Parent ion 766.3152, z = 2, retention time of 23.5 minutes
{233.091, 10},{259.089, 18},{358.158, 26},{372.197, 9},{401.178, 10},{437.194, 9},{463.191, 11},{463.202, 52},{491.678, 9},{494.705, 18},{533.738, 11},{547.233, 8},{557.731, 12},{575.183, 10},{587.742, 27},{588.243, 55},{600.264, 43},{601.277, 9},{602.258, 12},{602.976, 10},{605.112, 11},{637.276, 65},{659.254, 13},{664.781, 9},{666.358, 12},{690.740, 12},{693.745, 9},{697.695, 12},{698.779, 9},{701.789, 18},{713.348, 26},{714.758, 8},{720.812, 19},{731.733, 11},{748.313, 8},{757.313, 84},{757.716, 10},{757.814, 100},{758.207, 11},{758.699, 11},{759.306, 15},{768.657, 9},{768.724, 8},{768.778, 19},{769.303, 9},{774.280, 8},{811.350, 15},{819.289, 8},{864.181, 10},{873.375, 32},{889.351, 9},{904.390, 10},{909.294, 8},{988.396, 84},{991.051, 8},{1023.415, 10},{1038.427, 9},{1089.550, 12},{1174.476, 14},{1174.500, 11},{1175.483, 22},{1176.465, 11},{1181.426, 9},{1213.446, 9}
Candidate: EEVWDC[Carbamidomethyl]LHC[Carbamidomethyl]QR
Est. probability: 99%
Modified residues: carbamidomethylation on C6 and carbamidomethylation on C9
Monoisotopic mass: 1530.6344 Da
Precursor error: -12.1 ppm
Backbone bonds with an ion: 8 of 10
Observed mass: 1530.616 Da
Residues whose order the peaks leave open: C9-R11
Marked peaks: {"b2": 259.089, "b3": 358.158, "int VWD": 401.178, "y6^2": 437.194, "y3": 463.202, "y7^2": 494.705, "y8^2": 587.742, "y4": 600.264, "y9^2": 637.276, "b5": 659.254, "y10^2": 701.789, "y5": 713.348, "parent-H2O^2": 757.313, "parent-NH3^2": 757.814, "b6": 819.289, "y6": 873.375, "y7": 988.396, "y8": 1174.476}

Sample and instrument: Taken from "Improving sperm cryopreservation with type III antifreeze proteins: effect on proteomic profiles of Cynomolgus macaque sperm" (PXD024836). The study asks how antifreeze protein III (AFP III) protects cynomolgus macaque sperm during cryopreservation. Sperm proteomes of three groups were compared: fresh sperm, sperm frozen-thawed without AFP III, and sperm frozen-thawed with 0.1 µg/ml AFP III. The sample: organism: Macaca fascicularis; material: sperm. Digestion was done with trypsin. Data were collected on timsTOF Pro.